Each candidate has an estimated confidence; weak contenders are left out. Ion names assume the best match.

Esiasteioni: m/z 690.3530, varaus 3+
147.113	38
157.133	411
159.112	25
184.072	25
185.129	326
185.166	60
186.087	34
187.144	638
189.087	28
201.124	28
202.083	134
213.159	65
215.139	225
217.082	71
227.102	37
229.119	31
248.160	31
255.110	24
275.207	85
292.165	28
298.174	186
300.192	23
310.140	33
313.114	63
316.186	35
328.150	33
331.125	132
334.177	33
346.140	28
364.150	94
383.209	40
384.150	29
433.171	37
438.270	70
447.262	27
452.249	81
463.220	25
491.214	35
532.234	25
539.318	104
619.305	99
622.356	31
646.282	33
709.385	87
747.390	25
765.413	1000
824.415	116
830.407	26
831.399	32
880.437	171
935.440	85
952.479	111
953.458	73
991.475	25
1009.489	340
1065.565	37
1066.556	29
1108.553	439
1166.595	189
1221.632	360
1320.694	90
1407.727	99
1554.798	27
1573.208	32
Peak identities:
ion	m/z
y1	147.11
a2	157.13
NS-H2O internal	184.07
b2	185.13
VL-CO internal	185.17
AN internal	186.09
SE-CO internal	189.09
VE-CO internal	201.12
NS internal	202.08
VL internal	213.16
SE internal	217.08
PE internal	227.10
VE internal	229.12
y2	275.21
YK internal	292.17
SVL internal	300.19
PET-H2O internal	310.14
NSE-H2O internal	313.11
PET internal	328.15
NSE internal	331.13
FSV internal	334.18
SEF-H2O internal	346.14
SEF internal	364.15
y6^2	383.21
y3	438.27
FSVL internal	447.26
EFSV internal	463.22
PETY internal	491.21
y4	539.32
PETYK internal	619.31
y6	765.41
b8-H2O	830.41
y7	880.44
b17-NH3^2	953.46
y8-H2O	991.48
y8	1009.49
y9	1108.55
y10	1221.63
y11	1320.69
y12	1407.73
y13	1554.80
Proposed sequence: IANSEFSVLVEDPETYKK
Conf.: very high, 99%
PTMs: none; Chemical formula: C93H145N21O32; Mass error: +0.3 ppm; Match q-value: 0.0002; Protein match: Ribosome maturation protein SDO1/SBDS N-terminal domain-containing protein (BJF96_g7430, A0A2J8BWQ4); Species: Verticillium dahliae; Residues whose order the peaks leave open: I1-A2, N3-E5, P13-E14

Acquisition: The sample was prepared from Verticillium dahliae JR2. The study examines how the transcription factor Vta3 of the tomato wilt fungus Verticillium dahliae controls virulence genes and the regulator Mtf1. For proteomics, GFP-Trap pull-downs from the wild type, a free-GFP strain and a Vta3-GFP strain tested whether Mtf1 co-purifies with Vta3. Conditions of this sample: strain: JR2; material: mycelium; medium: potato dextrose medium; time: 5 days growth; extract: GFP-Trap pull-down eluate. Proteins were subjected to digestion with trypsin. The instrument used was Q Exactive HF. These are deconvoluted peaks, so an ion of higher charge, the precursor included, can appear at its 1+ m/z.